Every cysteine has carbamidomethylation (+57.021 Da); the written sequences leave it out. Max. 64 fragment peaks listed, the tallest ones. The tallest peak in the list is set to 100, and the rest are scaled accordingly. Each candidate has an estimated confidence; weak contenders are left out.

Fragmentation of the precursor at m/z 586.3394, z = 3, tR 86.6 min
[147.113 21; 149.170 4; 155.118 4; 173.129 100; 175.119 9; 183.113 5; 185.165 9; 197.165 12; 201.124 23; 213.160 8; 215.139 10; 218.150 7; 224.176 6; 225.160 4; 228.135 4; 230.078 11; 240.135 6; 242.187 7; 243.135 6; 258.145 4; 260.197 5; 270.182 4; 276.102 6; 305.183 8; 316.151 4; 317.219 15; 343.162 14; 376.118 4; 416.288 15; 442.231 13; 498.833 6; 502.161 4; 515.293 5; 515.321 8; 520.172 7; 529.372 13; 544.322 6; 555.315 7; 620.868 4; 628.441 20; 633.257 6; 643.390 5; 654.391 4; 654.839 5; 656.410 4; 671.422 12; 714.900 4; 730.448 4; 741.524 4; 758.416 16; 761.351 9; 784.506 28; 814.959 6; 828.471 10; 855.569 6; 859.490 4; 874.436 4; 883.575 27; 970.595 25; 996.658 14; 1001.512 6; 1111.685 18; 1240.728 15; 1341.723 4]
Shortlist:
* KLSGMEDLVLRPLSAK (confident)
Chemical formula: C77H137N21O23S
Theoretical neutral mass: 1755.9917 Da
Precursor mass error: +2.7 ppm
Explained intensity: 41%
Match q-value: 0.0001
Source protein: Thiamine biosynthesis protein (HMPREF0397_0208, D5RAH3)
Protein positions: 131-146
Precursor neutral mass: 1755.996 Da
Order not fixed by the main ion series: G4-M5, P12-L13
Peak annotations:
y1 147.113
y2 218.150
y3 305.183
y5 515.321
y6 671.422
y7 784.506
y8 883.575
y9 996.658
y9++ 498.833
y10 1111.685
y11 1240.728
y11++ 620.868
y13++ 714.900
y14++ 758.416
y15++ 814.959
b2 242.187
b7 761.351
b8 874.436
y2-NH3 201.124
y6-NH3 654.391
b2-H2O 224.176
b2-NH3 225.160
int. LSG-H2O 240.135
int. LSG 258.145
int. SGM 276.102
int. MED 376.118
Another precursor seems to contribute: TVDNIVLVGIK, charge 2, m/z 585.86; its peaks: y2 260.197, b3 316.151, y3 317.219, y4 416.288, y5 529.372, y6 628.441, y7 741.524, y8 855.569, y9 970.595

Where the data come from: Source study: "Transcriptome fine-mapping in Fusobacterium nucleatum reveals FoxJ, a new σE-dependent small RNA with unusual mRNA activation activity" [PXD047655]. Organism(s): Fusobacterium nucleatum subsp. nucleatum ATCC 23726. Sample conditions: strain: ATCC 23726; material: cells; genome: NZ_CP028109.1. Cleaved with trypsin. These are HCD spectra acquired on Orbitrap Fusion.